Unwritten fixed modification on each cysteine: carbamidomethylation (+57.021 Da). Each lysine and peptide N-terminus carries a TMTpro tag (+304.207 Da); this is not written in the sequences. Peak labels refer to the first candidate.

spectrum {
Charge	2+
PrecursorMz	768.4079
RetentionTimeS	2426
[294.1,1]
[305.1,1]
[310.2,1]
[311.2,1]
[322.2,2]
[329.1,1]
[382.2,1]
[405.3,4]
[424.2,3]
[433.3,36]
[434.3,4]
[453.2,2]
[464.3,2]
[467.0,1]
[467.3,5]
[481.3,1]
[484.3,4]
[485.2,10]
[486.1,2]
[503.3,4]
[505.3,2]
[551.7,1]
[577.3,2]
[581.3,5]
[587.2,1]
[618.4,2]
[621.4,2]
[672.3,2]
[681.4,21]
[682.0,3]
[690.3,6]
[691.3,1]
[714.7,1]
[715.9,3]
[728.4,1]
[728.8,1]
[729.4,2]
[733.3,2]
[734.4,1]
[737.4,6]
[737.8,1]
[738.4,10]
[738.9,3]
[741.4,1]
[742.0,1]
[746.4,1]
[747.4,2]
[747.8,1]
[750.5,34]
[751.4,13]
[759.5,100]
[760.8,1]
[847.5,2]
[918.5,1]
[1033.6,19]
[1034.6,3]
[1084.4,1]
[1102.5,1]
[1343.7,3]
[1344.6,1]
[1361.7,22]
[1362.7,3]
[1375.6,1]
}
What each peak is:
y4 503.3
b8 1033.6
b11 1361.7
b11^2+ 681.4
y4-H2O 485.2
b11-H2O 1343.7
precursor-H2O^2+ 759.5
y4-H2O isotope 486.1
b8 isotope 1034.6
b11 isotope 1362.7
Rank 1: EALSAAADRGDR, probability 0.99
Mods: only the fixed ones
Molecular formula: C56[13C]7H107N19[15N]2O23
Calculated mass: 1534.8024 Da
Precursor mass error: -0.8 ppm
Share of listed intensity explained: 50%
Backbone bonds with an ion: 2 of 11
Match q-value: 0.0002
Source protein: Glycerol-3-phosphate ABC transporter, ATP-binding protein UgpC (KY5_3725, A0A291QBA0)
Observed mass: 1534.801 Da

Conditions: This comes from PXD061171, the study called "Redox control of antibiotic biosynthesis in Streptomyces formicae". Derived from Streptomyces formicae. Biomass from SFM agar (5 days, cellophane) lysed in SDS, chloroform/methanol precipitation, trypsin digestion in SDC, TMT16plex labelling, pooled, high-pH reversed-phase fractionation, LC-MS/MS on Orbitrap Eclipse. Sample details: material: whole-cell biomass; medium: SFM agar; time: 5 days growth. Enzyme: trypsin. Mass spectrometer: Orbitrap Eclipse. Fragmentation method: CID. Fragment masses are of low resolution, good to about 0.5 m/z.